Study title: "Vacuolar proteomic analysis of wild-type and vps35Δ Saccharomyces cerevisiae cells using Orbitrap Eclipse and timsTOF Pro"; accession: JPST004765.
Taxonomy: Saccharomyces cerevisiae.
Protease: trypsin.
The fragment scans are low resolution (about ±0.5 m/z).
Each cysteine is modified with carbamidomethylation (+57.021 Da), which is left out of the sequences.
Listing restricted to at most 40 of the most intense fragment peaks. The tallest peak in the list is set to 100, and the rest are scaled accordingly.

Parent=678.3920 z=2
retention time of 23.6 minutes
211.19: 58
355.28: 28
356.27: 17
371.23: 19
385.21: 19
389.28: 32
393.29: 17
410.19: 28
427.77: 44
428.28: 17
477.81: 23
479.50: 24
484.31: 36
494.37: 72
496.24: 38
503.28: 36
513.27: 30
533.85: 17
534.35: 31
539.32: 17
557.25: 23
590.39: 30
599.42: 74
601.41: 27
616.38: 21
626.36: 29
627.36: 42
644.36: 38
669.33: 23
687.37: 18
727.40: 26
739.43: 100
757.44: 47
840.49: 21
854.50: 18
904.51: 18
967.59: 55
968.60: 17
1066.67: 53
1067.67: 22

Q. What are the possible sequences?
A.
- LIQSDSIPLVLAS: 0.99

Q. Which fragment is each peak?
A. {"389.28": "y4", "599.42": "y6", "355.28": "b3", "557.25": "b5", "644.36": "b6", "757.44": "b7", "854.50": "b8", "967.59": "b9", "1066.67": "b10", "371.23": "y4-H2O", "539.32": "b5-H2O", "626.36": "b6-H2O", "627.36": "b6-NH3", "739.43": "b7-H2O", "616.38": "a6", "669.33": "p-H2O^2", "968.60": "b9 iso1", "1067.67": "b10 iso1"}

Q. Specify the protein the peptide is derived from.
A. Vacuolar protein 8 (VAC8, P39968), residues 300 to 312.

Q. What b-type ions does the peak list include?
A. b3, b5, b6, b7, b8, b9 and b10.

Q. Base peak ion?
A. For m/z 739.43, the assignment is b7-H2O: the first 7 residues (LIQSDSI), charge 1+ after loss of water.

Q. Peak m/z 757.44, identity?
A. The peak at m/z 757.44 is the ion b7, which here means the first 7 residues (LIQSDSI), charge 1+.